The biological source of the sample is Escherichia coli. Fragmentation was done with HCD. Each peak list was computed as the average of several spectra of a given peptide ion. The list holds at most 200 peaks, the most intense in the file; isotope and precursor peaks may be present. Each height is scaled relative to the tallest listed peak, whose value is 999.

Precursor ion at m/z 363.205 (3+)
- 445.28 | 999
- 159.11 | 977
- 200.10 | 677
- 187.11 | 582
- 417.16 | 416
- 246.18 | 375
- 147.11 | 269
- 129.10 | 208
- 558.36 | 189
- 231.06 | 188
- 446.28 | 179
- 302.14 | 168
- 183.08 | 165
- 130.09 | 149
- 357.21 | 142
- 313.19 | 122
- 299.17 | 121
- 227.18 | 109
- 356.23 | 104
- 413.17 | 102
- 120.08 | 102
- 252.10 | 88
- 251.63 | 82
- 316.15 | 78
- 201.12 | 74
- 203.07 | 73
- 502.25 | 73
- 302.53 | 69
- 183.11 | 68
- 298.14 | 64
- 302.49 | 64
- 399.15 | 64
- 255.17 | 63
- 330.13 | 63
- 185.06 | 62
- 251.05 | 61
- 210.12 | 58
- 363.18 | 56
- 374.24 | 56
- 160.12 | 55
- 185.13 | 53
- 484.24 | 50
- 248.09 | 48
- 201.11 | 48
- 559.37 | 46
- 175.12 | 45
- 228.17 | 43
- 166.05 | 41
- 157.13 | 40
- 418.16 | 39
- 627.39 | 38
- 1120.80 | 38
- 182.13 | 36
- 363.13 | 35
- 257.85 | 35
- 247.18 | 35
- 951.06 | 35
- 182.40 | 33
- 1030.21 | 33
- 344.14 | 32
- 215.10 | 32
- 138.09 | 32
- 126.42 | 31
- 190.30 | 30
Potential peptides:
1) SVDDIIAQVK [firm, 99%]
Mods: none
Molecular formula: C47H82N12O17
Calculated monoisotopic mass: 1086.5921 Da
Intensity explained: 76%
Peak labels: y4 at 445.28, a2 at 159.11, AQ internal at 200.10, b2 at 187.11, b4 at 417.16, y2 at 246.18, y1 at 147.11, y1-H2O at 129.10, y5 at 558.36, DD internal at 231.06, y4 M+1 at 446.28, b3 at 302.14, y1-NH3 at 130.09, IAQ internal at 313.19, AQV internal at 299.17, II internal at 227.18, y3-H2O at 356.23, DD-CO internal at 203.07, b4-H2O at 399.15, VDD internal at 330.13, y3 at 374.24, a2 M+1 at 160.12, IA internal at 185.13, AQ internal M+1 at 201.11, y5 M+1 at 559.37, y2-H2O at 228.17, IA-CO internal at 157.13, b4 M+1 at 418.16, y2 M+1 at 247.18, DDI internal at 344.14, VD internal at 215.10